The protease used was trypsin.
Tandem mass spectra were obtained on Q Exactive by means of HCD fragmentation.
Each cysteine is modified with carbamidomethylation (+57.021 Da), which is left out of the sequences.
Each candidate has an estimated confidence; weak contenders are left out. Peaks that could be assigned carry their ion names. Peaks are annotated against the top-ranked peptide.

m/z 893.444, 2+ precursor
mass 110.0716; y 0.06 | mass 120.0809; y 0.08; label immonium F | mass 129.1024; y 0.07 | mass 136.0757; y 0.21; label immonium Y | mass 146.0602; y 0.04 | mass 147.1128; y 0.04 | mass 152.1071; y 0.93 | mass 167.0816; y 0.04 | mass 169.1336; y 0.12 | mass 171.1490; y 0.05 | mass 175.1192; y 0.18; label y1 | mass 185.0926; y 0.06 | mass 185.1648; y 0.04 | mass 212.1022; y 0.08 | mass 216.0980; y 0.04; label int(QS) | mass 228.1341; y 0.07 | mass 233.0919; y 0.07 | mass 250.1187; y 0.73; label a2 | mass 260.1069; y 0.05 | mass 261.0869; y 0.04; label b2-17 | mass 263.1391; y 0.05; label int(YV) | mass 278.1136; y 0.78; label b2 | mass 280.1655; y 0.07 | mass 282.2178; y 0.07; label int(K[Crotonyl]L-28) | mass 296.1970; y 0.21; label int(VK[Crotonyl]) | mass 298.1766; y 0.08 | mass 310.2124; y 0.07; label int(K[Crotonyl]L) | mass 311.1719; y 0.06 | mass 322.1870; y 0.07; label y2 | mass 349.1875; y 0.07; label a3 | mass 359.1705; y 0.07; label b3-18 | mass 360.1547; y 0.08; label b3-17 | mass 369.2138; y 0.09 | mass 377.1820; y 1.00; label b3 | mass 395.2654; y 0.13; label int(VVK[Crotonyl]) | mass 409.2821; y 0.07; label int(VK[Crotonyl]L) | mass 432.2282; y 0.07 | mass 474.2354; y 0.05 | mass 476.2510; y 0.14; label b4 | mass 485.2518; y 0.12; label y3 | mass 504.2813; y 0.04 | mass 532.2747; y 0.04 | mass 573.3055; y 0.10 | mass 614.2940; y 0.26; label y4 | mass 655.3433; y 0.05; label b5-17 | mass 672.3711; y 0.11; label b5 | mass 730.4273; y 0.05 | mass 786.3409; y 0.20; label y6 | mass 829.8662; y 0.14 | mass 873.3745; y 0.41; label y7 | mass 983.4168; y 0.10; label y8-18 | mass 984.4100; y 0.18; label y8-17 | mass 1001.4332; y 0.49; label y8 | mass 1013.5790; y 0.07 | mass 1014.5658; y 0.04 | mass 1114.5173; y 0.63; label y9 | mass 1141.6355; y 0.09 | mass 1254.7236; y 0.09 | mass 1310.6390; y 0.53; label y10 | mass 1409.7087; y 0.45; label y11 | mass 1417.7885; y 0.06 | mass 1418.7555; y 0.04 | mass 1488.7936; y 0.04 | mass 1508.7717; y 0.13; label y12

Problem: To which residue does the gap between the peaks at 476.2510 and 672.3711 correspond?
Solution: That is a gap of 196.1201, so it matches lysine (K) with crotonylation (residue mass 196.1212).

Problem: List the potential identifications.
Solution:
* NYVVK[Crotonyl]LQSGDEYFR (99%)